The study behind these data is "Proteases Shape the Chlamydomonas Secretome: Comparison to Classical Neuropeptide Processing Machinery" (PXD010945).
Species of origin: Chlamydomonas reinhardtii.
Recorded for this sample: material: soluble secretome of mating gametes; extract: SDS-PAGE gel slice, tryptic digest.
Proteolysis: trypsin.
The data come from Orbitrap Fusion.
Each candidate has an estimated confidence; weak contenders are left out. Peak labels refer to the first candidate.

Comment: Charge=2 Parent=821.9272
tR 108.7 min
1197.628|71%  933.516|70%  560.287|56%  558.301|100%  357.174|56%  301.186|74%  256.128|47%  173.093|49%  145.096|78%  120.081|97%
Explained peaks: a2 (145.096), b2 (173.093), b3-H2O (256.128), y3 (301.186), b4-H2O (357.174), y5 (558.301), y8 (933.516), y10 (1197.628)
What it could be: {"TATTATYLYVWAGPK": "90%"}
Elemental formula: C78H115N17O22
Calculated mass: 1641.8403 Da
Mass error: -0.3 ppm
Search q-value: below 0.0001
From protein: Methanethiol oxidase (CHLRE_13g585000v5, A0A2K3D0M7)
Location: 37-51
Order not fixed by the main ion series: T1-A2, T3-A5, T6-Y7, L8-V10, W11-A12, G13-K15